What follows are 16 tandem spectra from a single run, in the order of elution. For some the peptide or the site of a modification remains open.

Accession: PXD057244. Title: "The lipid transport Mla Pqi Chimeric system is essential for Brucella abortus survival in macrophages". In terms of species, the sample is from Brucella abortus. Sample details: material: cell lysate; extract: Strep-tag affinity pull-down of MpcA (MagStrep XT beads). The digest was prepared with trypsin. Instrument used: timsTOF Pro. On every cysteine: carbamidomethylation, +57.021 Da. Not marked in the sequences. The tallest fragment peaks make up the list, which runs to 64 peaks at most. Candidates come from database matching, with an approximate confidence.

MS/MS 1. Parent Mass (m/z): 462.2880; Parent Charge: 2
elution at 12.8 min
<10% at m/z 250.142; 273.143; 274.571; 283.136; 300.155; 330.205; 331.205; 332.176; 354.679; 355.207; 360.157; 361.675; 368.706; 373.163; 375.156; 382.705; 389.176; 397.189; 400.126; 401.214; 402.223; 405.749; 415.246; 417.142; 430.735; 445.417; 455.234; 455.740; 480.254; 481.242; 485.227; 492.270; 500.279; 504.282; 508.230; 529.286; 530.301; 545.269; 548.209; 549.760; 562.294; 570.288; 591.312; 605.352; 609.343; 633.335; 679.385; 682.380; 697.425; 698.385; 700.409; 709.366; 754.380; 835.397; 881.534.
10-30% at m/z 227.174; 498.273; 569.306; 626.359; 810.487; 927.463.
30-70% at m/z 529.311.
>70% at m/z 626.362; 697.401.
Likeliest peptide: unknown

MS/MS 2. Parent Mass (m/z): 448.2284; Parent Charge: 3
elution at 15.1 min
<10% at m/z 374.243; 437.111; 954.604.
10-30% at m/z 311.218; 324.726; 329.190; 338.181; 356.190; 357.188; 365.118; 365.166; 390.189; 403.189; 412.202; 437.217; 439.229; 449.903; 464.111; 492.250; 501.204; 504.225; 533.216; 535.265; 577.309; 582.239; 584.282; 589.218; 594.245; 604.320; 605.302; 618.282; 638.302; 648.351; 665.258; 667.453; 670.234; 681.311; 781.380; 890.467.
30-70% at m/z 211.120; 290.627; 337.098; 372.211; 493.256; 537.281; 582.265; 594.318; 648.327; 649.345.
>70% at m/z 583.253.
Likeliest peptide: AREYKIEDYR [25%]
Peak labels: 211.120 = b2-NH3, 329.190 = a3, 338.181 = y2, 357.188 = b3, 372.211 = b6-H2O++, 648.351 = b5, 890.467 = b7

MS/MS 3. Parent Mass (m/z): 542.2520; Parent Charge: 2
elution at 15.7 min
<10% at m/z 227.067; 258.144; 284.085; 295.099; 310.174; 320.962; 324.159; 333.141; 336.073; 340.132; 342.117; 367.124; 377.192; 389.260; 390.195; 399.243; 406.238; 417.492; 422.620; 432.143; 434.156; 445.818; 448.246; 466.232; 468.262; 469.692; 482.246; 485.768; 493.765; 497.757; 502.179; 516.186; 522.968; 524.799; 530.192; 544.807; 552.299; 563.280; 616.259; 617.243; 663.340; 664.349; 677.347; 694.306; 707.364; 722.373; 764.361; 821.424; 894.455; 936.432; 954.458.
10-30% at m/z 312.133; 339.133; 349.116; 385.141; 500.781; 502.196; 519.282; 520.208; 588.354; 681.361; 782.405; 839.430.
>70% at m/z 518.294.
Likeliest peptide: unidentified

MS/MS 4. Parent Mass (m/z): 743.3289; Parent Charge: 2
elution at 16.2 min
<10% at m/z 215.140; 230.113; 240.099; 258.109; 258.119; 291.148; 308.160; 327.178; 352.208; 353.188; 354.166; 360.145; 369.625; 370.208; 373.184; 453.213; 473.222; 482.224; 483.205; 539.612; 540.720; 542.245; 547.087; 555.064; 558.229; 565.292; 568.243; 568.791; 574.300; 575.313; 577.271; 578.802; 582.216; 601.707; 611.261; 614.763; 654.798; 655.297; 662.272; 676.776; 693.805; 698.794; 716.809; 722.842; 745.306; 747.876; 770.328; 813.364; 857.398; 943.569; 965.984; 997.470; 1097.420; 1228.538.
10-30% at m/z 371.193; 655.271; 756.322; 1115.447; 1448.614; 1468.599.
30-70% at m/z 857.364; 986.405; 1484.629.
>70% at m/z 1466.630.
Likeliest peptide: no confident match
Seems to contain ions of: QQIEETTSDYDR [z=2] - 370.208 = b3, 453.213 = y3, 655.271 = y5, 857.364 = y7, 986.405 = y8, 1115.447 = y9, 1228.538 = y10

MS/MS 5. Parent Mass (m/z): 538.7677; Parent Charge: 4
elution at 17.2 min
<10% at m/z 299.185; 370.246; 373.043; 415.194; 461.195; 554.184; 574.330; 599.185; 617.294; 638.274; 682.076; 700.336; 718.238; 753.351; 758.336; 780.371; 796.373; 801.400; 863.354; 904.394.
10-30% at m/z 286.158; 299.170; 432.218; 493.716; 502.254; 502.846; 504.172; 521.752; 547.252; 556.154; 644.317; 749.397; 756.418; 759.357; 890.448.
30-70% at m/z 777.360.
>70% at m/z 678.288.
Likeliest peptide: unidentified

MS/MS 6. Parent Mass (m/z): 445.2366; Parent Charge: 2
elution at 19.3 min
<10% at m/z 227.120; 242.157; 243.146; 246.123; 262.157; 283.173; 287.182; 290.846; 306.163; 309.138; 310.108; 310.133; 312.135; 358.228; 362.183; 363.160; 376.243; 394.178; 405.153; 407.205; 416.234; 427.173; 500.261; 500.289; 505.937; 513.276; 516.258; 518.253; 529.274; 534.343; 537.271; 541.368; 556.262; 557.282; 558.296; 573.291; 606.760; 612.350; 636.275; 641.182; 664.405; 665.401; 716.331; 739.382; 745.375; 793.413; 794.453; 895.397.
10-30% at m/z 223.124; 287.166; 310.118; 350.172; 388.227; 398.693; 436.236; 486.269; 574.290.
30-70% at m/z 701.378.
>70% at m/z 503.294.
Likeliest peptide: not identified

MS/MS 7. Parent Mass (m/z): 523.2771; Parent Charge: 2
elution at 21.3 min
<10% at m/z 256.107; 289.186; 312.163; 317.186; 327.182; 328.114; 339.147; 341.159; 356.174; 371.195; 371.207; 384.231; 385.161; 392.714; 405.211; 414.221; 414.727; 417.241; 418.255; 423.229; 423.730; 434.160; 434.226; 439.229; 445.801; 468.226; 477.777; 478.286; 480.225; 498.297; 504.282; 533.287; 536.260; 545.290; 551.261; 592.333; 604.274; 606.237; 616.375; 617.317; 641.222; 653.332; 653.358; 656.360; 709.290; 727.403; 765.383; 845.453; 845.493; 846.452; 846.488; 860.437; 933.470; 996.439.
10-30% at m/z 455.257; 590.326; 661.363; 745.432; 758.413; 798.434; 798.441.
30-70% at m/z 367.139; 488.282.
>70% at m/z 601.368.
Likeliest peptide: unassigned

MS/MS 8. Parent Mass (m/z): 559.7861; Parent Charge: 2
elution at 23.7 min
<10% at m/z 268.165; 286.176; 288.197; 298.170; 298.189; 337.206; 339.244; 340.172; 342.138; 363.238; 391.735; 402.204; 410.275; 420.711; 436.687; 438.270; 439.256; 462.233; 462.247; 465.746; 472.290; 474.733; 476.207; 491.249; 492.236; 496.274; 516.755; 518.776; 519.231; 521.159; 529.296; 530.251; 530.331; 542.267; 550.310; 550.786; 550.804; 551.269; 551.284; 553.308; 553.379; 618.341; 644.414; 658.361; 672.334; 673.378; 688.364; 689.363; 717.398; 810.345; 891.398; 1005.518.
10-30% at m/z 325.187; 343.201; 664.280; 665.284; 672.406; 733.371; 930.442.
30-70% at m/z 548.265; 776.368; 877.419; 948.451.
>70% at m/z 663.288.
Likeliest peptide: unassigned

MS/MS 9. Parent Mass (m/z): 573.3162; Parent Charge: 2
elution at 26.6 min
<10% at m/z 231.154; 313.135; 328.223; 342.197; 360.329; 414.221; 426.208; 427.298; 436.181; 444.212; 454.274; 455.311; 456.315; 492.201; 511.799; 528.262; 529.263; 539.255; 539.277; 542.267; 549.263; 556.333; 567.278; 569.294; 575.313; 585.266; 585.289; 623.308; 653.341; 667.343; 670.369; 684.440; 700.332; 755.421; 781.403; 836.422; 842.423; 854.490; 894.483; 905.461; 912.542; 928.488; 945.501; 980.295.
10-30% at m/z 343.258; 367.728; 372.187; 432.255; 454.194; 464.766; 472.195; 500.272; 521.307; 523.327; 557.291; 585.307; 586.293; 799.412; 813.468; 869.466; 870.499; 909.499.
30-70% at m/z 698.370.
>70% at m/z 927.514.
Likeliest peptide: none found

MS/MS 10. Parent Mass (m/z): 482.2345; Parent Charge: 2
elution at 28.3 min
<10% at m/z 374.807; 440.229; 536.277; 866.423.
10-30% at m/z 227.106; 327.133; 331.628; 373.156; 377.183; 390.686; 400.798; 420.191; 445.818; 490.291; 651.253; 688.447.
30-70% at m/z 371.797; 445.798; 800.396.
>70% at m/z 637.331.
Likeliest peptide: none found

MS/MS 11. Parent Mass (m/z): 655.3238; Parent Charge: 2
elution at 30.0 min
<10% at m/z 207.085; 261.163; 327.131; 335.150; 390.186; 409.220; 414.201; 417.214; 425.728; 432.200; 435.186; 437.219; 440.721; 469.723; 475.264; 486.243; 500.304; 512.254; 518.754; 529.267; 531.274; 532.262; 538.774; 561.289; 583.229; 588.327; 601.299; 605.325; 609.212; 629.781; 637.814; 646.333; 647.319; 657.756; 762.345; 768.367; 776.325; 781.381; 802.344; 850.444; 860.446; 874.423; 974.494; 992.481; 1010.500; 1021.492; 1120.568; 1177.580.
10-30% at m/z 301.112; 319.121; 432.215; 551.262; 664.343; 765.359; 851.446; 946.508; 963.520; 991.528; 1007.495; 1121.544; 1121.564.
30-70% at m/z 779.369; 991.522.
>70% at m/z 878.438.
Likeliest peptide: none found

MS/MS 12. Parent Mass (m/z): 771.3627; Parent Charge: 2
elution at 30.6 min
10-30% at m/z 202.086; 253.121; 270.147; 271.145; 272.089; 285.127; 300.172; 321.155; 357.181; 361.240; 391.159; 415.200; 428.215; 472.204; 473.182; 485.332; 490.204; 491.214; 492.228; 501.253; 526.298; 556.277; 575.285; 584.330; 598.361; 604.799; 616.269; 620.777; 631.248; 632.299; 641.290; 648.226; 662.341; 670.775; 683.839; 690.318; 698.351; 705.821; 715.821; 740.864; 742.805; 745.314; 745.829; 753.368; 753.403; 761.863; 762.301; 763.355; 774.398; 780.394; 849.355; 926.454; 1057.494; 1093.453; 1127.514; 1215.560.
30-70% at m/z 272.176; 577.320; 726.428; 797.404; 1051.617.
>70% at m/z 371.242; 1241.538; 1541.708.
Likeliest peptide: unassigned

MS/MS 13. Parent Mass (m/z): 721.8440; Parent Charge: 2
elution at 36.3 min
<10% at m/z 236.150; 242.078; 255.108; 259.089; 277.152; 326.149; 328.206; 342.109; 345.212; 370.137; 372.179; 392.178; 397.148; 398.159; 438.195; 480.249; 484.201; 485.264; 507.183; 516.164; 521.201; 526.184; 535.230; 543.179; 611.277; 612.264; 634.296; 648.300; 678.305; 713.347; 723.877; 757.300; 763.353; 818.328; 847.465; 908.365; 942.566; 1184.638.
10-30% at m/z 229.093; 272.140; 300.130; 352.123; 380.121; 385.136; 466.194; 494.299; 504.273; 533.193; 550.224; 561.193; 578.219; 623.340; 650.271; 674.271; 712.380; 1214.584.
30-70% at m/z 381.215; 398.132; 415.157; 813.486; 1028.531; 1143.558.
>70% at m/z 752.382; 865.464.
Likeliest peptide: no reliable match

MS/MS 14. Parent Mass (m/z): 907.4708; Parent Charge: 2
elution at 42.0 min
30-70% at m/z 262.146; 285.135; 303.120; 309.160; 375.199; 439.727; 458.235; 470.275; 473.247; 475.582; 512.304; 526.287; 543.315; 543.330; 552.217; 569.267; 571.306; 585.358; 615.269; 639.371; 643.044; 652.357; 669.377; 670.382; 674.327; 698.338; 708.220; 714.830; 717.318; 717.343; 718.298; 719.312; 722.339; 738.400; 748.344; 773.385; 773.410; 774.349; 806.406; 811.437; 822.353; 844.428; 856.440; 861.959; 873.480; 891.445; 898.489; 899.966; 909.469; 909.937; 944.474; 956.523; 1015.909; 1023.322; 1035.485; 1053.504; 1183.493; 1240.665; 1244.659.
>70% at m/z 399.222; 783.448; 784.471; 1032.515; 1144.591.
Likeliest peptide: SALGEIVLSNGPVAMAER [45%]
Peak labels: 375.199 = y3, 458.235 = b5, 543.315 = a6, 571.306 = b6, 652.357 = b7-H2O, 670.382 = b7, 773.410 = y7, 783.448 = b8, 898.489 = p-H2O++, 944.474 = y9, 1144.591 = y11

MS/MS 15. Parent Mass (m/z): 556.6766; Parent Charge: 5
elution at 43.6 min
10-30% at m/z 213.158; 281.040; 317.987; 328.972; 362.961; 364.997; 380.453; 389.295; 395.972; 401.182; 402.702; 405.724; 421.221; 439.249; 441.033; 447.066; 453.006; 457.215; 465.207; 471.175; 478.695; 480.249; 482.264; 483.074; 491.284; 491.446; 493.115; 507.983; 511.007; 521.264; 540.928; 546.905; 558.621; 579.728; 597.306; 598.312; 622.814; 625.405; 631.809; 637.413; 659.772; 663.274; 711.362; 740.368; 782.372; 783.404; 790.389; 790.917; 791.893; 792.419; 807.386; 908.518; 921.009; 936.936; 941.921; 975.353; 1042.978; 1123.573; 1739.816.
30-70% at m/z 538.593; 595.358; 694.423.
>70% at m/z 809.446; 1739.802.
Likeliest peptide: no confident match
Seems to contain ions of: LVRPEVDVMCTAFHDNEETFLKK [z=5] - 213.158 = b2, 595.358 = b5, 694.423 = b6, 809.446 = b7, 908.518 = b8, 1739.802 = y14

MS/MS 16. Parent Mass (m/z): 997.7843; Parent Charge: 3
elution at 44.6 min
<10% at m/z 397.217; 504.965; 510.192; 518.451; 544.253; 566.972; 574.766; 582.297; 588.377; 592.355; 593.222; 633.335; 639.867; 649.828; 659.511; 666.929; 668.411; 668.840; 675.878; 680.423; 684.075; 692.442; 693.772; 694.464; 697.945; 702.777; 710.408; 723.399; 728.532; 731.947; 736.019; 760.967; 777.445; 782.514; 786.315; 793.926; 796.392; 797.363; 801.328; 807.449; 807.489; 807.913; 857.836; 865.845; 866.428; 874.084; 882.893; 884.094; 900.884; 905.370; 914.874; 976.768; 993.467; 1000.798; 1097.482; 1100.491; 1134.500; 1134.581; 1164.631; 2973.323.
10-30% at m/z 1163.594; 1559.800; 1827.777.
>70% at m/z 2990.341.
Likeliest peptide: not identified